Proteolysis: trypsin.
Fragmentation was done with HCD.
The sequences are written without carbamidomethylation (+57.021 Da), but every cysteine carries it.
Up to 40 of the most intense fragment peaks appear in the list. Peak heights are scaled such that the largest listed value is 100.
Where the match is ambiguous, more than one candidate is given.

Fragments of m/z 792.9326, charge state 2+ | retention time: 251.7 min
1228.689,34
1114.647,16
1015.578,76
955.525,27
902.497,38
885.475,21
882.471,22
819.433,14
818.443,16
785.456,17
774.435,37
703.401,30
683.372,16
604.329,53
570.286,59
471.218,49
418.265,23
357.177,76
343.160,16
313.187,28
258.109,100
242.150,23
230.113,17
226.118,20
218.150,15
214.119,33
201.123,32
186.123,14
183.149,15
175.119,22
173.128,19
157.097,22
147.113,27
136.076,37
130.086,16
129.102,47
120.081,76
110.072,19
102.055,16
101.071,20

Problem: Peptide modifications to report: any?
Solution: Yes. Modification entry: carbamylation on the N-terminus.

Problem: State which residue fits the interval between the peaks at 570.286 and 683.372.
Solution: The two peaks differ by 113.086; this matches leucine or isoleucine (L/I), residue mass 113.084.

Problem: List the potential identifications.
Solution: [+43.0058]-DVVNVLQAVGESLAK
Estimated confidence: 0.99

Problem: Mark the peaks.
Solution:
258.109: b2+
1015.578: y10+
357.177: b3+
570.286: b5+
604.329: y6+
471.218: b4+
129.102: y1-H2O+
902.497: y9+
774.435: y8+
1228.689: y12+
214.119: int VN
201.123: y2-NH3+
703.401: y7+
313.187: int VVN
147.113: y1+
418.265: y4+
242.150: int LQ
882.471: b8+
157.097: int VG
885.475: y9-NH3+
101.071: immonium Q
230.113: a2+
102.055: immonium E
130.086: y1-NH3+
1114.647: y11+
683.372: b6+
218.150: y2+
186.123: int VN-CO